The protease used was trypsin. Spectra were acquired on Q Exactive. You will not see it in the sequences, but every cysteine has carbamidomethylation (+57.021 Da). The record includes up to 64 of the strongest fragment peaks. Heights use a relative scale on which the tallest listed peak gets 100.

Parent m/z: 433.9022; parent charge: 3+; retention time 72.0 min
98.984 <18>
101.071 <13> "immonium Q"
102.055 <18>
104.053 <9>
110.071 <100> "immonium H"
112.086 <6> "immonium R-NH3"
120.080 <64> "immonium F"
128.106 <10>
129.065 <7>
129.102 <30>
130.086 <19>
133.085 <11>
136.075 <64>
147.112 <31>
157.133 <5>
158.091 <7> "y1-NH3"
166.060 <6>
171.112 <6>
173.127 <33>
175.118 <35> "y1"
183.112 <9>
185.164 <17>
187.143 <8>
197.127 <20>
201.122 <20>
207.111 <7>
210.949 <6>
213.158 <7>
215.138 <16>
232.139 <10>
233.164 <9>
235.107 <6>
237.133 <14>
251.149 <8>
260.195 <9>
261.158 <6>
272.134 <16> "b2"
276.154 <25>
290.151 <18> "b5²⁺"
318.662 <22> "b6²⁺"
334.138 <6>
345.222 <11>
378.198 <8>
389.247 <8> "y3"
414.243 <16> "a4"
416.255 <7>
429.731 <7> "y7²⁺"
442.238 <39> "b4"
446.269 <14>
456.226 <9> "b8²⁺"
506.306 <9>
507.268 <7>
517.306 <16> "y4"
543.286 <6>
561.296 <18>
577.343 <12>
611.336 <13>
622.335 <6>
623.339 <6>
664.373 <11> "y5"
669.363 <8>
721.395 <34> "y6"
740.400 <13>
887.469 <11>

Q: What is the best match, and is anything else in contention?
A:
1. RDGLHGFQITR [0.99]

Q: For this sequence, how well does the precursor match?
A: Theoretical m/z = 433.9021, thus error = +0.3 ppm.